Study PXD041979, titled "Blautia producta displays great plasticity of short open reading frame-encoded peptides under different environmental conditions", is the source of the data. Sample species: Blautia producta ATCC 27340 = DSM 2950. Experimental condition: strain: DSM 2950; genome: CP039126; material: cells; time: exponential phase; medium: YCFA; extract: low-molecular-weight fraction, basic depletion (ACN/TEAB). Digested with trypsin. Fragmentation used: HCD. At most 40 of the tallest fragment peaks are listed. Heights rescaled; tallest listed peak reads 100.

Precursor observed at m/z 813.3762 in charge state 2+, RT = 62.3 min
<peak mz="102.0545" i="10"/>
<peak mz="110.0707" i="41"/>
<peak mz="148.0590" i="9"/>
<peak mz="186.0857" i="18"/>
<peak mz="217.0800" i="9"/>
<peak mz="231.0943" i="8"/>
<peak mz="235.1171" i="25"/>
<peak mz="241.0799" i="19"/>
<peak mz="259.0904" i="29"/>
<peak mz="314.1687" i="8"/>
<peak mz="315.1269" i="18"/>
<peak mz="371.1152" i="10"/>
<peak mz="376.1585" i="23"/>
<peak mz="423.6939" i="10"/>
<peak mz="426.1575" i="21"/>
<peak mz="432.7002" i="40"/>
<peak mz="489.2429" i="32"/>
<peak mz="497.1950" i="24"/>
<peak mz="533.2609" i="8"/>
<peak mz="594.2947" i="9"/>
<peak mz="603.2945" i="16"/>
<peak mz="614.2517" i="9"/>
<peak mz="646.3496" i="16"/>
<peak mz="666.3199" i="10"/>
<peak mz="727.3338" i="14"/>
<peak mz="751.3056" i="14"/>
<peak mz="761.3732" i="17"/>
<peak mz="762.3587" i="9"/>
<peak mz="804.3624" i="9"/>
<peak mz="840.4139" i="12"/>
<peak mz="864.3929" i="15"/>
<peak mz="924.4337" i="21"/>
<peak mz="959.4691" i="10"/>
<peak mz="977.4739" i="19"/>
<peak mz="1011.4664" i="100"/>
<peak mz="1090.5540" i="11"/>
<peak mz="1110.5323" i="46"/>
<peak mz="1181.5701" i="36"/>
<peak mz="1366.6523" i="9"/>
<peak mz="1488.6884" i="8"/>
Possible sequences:
1. HPEYSHLLIDGSEE (confident, 99%)
Modifications: none; Precursor error: +0.6 ppm; Explained intensity: 45%; Cleavages seen: 9 of 13; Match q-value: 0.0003; From protein: N-acetyltransferase (GXM18_06455, A0ABX6J514); Protein positions: 82-95
Assignments:
* 102.0545 = immonium E
* 110.0707 = immonium H
* 148.0590 = y1
* 217.0800 = int(SE)
* 235.1171 = b2
* 259.0904 = y2-H2O
* 423.6939 = b7-H2O++
* 432.7002 = b7++
* 489.2429 = b8++
* 594.2947 = b10-H2O++
* 603.2945 = b10++
* 614.2517 = b5
* 666.3199 = b12-H2O++
* 727.3338 = int(PEYSHL)
* 751.3056 = b6
* 804.3624 = parent-H2O++
* 864.3929 = b7
* 959.4691 = b8-H2O
* 977.4739 = b8
* 1090.5540 = b9
* 1488.6884 = y13